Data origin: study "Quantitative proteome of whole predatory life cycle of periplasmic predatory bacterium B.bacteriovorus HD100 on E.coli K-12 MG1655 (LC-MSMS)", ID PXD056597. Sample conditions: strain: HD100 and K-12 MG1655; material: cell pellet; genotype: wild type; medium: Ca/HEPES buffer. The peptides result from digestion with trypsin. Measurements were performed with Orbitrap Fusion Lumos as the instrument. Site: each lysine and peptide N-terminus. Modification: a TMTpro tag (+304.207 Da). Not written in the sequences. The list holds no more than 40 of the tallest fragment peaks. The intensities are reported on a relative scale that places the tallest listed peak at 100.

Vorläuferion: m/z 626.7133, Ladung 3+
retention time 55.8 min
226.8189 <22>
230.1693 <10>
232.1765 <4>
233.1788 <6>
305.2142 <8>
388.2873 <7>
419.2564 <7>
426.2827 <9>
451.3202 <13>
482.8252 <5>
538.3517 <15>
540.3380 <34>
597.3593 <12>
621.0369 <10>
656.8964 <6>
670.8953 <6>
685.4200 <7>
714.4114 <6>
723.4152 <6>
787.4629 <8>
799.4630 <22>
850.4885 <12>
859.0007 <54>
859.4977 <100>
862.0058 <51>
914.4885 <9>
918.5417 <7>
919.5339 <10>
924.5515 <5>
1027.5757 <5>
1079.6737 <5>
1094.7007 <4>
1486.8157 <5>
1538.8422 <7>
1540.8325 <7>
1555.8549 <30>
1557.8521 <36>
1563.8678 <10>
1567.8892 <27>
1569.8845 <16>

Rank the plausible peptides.
NKLDNFSK
Probability correct: 99%

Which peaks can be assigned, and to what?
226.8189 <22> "n/a"
230.1693 <10> "n/a"
232.1765 <4> "n/a"
233.1788 <6> "n/a"
305.2142 <8> "cleaved tag"
388.2873 <7> "n/a"
419.2564 <7> "b1"
426.2827 <9> "b2^2"
451.3202 <13> "y1"
482.8252 <5> "b3^2"
538.3517 <15> "y2"
540.3380 <34> "b4^2"
597.3593 <12> "b5^2"
621.0369 <10> "parent-NH3^3"
656.8964 <6> "n/a"
670.8953 <6> "b6^2"
685.4200 <7> "y3"
714.4114 <6> "b7^2"
723.4152 <6> "n/a"
787.4629 <8> "n/a"
799.4630 <22> "y4"
850.4885 <12> "n/a"
859.0007 <54> "n/a"
859.4977 <100> "n/a"
862.0058 <51> "n/a"
914.4885 <9> "y5"
918.5417 <7> "n/a"
919.5339 <10> "n/a"
924.5515 <5> "n/a"
1027.5757 <5> "y6"
1079.6737 <5> "b4"
1094.7007 <4> "n/a"
1486.8157 <5> "n/a"
1538.8422 <7> "n/a"
1540.8325 <7> "n/a"
1555.8549 <30> "n/a"
1557.8521 <36> "n/a"
1563.8678 <10> "n/a"
1567.8892 <27> "n/a"
1569.8845 <16> "n/a"

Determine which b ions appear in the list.
b1, b2, b3, b4, b5, b6 and b7.